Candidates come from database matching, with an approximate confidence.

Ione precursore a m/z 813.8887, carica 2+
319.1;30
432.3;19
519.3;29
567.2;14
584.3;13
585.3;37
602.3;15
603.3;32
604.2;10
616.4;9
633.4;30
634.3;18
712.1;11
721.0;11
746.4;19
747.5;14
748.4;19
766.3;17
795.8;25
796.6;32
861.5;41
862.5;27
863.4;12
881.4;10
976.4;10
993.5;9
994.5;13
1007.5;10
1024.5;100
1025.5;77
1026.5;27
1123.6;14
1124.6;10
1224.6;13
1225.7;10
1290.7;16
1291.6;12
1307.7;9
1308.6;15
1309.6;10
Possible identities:
* AN(deam)SETVYDLNSIGSR (prob. 0.90)
Modified residues: deamidation on N2 | Molecular formula: C67H107N19O28 | Precursor mass error: +5.9 ppm | Cleavages seen: 10 of 14 | Neutral mass: 1625.763 Da
Fragment annotation: 319.1 (y3+); 432.3 (y4+); 519.3 (y5+); 585.3 (b6-H2O+); 603.3 (b6+); 604.2 (b6+ isotope); 616.4 (y6-NH3+); 633.4 (y6+); 721.0 (y13++); 746.4 (y7+); 748.4 (b7-H2O+); 766.3 (b7+); 861.5 (y8+); 862.5 (y8+ isotope); 881.4 (b8+); 976.4 (b9-H2O+); 994.5 (b9+); 1007.5 (y9-NH3+); 1024.5 (y9+); 1025.5 (y9+ isotope); 1123.6 (y10+); 1124.6 (y10+ isotope); 1224.6 (y11+); 1225.7 (y11+ isotope); 1290.7 (b12-H2O+); 1308.6 (b12+); 1309.6 (b12+ isotope)

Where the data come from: The study covers Streptococcus agalactiae FSL S3-026 and Streptococcus dysgalactiae subsp. equisimilis SK1249. Digestion protease: trypsin. Low-resolution MS/MS; allow 0.5 m/z on fragment masses.